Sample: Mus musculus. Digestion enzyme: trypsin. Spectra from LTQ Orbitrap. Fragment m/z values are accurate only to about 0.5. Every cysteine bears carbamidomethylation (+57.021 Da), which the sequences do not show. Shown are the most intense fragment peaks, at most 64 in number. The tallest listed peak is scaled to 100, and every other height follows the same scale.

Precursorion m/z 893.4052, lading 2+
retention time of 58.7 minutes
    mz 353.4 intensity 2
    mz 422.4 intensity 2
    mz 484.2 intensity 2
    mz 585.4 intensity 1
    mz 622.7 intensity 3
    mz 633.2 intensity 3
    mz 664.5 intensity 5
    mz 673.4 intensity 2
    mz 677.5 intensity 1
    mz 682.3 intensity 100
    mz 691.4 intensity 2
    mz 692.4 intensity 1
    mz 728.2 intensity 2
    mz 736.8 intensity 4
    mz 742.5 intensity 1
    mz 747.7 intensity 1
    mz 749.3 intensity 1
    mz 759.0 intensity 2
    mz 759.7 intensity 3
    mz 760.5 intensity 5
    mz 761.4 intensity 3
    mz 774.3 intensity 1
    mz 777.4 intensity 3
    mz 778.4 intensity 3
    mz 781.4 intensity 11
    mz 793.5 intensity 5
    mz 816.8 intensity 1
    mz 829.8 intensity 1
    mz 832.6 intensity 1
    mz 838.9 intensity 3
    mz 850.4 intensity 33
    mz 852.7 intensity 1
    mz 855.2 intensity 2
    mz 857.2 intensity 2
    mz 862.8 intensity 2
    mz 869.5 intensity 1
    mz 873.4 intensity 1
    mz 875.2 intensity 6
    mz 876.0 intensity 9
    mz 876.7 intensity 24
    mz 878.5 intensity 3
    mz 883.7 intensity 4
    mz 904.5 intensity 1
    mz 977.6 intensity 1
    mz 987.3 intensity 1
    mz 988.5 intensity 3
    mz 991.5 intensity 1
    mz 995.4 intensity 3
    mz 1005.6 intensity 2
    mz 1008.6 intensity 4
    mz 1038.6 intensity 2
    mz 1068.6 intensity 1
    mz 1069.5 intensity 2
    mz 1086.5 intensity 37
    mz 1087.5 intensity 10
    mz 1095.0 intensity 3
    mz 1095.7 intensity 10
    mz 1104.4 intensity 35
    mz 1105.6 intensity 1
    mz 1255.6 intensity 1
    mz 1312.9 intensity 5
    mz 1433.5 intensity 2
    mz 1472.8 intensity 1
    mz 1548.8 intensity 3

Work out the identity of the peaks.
{"682.3": "y6", "781.4": "y7 +V", "1008.6": "y9 +LN", "1095.7": "y10 +S", "1312.9": "y12 +GC", "736.8": "y13++ +C", "793.5": "y14++ +L", "1005.6": "b9", "1104.4": "b10 +V", "1433.5": "b13 +PTM", "1548.8": "b14 +D", "664.5": "y6-H2O", "878.5": "y8-NH3", "760.5": "b7-H2O", "988.5": "b9-NH3", "1086.5": "b10-H2O", "761.4": "b7-H2O isotope", "1105.6": "b10 isotope"}

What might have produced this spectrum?
EALCGCSLNVPTMDGR[+6.0201] (99%)